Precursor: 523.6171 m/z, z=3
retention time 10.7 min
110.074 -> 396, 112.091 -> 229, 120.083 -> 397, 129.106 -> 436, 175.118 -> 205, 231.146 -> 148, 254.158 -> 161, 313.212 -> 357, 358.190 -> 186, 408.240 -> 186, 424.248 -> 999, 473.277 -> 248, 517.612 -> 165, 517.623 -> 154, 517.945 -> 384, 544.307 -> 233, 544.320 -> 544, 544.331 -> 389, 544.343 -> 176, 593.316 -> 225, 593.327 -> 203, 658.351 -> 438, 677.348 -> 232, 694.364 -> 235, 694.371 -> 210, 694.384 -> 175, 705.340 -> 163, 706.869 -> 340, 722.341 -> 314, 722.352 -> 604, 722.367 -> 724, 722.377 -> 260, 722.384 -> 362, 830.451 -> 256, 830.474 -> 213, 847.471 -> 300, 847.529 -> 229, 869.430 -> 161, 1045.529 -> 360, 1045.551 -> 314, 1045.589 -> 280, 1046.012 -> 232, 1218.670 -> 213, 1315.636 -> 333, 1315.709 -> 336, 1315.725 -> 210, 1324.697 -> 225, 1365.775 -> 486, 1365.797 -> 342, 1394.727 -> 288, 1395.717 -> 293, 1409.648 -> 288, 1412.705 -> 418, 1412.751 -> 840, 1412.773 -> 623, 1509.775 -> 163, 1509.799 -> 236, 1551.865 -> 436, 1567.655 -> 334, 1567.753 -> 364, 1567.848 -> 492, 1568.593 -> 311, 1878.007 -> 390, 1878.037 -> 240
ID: RPPGQGEFRALNAR (confident)
Monoisotopic mass: 1567.8332 Da
Intensity explained: 36%
Backbone bonds with an ion: 9 of 13
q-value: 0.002
Protein: Interleukin-2 receptor subunit beta (IL2RB, P14784)
Position in protein: 515-528
Observed mass: 1567.829 Da
Marked peaks:
110.074 -> 396 "?", 112.091 -> 229 "?", 120.083 -> 397 "immonium F", 129.106 -> 436 "?", 175.118 -> 205 "y1", 231.146 -> 148 "?", 254.158 -> 161 "b2", 313.212 -> 357 "?", 358.190 -> 186 "?", 408.240 -> 186 "b4", 424.248 -> 999 "y7^2+", 473.277 -> 248 "y4", 517.612 -> 165 "precursor-18^3+", 517.623 -> 154 "?", 517.945 -> 384 "precursor-17^3+", 544.307 -> 233 "?", 544.320 -> 544 "y5", 544.331 -> 389 "?", 544.343 -> 176 "?", 593.316 -> 225 "b6", 593.327 -> 203 "?", 658.351 -> 438 "y12^2+", 677.348 -> 232 "?", 694.364 -> 235 "a7", 694.371 -> 210 "?", 694.384 -> 175 "?", 705.340 -> 163 "b7-17", 706.869 -> 340 "y13^2+", 722.341 -> 314 "?", 722.352 -> 604 "b7", 722.367 -> 724 "?", 722.377 -> 260 "?", 722.384 -> 362 "?", 830.451 -> 256 "?", 830.474 -> 213 "y7-17", 847.471 -> 300 "?", 847.529 -> 229 "?", 869.430 -> 161 "b8", 1045.529 -> 360 "?", 1045.551 -> 314 "?", 1045.589 -> 280 "?", 1046.012 -> 232 "?", 1218.670 -> 213 "?", 1315.636 -> 333 "?", 1315.709 -> 336 "y12", 1315.725 -> 210 "?", 1324.697 -> 225 "?", 1365.775 -> 486 "?", 1365.797 -> 342 "?", 1394.727 -> 288 "b13", 1395.717 -> 293 "y13-17", 1409.648 -> 288 "?", 1412.705 -> 418 "?", 1412.751 -> 840 "y13", 1412.773 -> 623 "?", 1509.775 -> 163 "?", 1509.799 -> 236 "?", 1551.865 -> 436 "?", 1567.655 -> 334 "?", 1567.753 -> 364 "?", 1567.848 -> 492 "?", 1568.593 -> 311 "?", 1878.007 -> 390 "?", 1878.037 -> 240 "?"

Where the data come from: The biological source of the sample is Homo sapiens. Peptides analyzed as is, no protease digest. Measured on TripleTOF 5600.